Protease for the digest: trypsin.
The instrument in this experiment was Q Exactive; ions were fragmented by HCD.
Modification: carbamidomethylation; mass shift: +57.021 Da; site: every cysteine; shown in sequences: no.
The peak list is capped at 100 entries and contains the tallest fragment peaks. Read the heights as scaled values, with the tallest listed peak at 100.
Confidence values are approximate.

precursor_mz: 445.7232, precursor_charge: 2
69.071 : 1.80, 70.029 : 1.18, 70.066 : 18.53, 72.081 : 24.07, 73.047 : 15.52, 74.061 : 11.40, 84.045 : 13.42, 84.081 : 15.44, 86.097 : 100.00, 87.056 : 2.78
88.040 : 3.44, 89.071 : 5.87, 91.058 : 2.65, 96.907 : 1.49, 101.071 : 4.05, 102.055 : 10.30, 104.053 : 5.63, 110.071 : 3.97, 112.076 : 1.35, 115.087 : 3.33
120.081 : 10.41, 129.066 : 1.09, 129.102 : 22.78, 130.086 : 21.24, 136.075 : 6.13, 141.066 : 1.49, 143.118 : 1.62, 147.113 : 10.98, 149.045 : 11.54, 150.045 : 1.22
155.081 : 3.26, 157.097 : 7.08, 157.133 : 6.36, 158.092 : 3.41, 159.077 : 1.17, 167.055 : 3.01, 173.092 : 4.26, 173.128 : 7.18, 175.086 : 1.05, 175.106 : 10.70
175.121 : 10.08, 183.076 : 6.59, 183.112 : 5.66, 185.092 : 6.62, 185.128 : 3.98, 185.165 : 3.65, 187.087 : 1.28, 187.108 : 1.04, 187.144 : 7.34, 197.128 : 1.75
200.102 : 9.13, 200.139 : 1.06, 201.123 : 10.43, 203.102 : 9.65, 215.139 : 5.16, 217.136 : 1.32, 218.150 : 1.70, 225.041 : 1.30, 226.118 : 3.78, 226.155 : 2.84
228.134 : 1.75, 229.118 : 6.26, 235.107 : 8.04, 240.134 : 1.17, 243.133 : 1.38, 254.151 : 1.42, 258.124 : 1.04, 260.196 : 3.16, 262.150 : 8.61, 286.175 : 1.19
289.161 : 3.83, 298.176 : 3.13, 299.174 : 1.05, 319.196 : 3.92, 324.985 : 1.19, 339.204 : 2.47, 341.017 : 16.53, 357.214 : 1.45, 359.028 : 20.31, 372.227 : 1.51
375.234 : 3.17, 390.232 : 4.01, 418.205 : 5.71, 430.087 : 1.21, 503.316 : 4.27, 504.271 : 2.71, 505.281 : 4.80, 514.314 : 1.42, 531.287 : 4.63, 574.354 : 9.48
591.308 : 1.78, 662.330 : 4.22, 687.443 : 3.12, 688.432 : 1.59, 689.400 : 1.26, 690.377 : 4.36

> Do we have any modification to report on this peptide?
No modifications to list.

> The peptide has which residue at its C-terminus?
Arginine (R).

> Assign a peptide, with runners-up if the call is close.
IDMIENR [very high, 98%]

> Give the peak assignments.
84.045 is imm(E-H2O), 86.097 is imm(L/I), 87.056 is imm(N), 88.040 is imm(D), 102.055 is imm(E), 104.053 is imm(M), 158.092 is y1-NH3, 175.121 is y1, 201.123 is a2, 229.118 is b2, 289.161 is y2, 418.205 is y3, 531.287 is y4, 662.330 is y5